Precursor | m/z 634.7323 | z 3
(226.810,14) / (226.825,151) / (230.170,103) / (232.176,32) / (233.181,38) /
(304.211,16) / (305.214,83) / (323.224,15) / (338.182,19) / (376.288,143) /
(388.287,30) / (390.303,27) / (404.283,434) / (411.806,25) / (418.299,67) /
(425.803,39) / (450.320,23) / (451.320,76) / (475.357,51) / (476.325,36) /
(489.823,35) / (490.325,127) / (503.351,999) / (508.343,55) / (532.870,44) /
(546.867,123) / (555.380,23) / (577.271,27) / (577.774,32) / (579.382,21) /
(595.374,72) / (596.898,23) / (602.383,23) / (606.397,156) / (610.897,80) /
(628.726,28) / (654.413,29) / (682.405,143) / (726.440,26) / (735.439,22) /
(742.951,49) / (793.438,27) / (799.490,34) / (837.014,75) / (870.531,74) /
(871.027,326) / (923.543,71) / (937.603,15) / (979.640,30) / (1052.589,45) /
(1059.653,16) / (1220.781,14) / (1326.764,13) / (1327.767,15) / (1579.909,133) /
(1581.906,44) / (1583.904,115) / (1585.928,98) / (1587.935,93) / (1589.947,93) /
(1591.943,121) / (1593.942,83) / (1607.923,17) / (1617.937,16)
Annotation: 451.320 (y1) | 508.343 (y2) | 595.374 (y3) | 682.405 (y4) | 923.543 (y6) | 1052.589 (y7) | 742.951 (y8²⁺) | 418.299 (b1) | 425.803 (b2²⁺) | 979.640 (b3) | 490.325 (b3²⁺) | 546.867 (b4²⁺) | 1220.781 (b5) | 610.897 (b5²⁺) | 654.413 (b6²⁺) | 726.440 (b8²⁺) | 793.438 (y5-NH3) | 602.383 (b5-NH3²⁺) | 390.303 (a1) | 628.726 (precursor-H2O³⁺) | 305.214 (whole tag)
Rank 1: [TMTpro]-LK[TMTpro]ELQSSGK[TMTpro] [very strong, 99%]
Modifications: a TMTpro tag on the N-terminus, a TMTpro tag on K2 and a TMTpro tag on K9; Elemental formula: C66[13C]21H151N15[15N]6O24; Error: -0.9 ppm; Cleavages seen: 8 of 8; Organism: Bdellovibrio bacteriovorus

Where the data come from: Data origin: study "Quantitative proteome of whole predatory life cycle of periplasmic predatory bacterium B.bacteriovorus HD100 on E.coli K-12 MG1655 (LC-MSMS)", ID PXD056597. This sample is of Bdellovibrio bacteriovorus HD100 origin. The sample: strain: HD100 and K-12 MG1655; material: cell pellet; genotype: wild type; medium: Ca/HEPES buffer. Proteolytic enzyme: trypsin. Spectra from Orbitrap Fusion Lumos.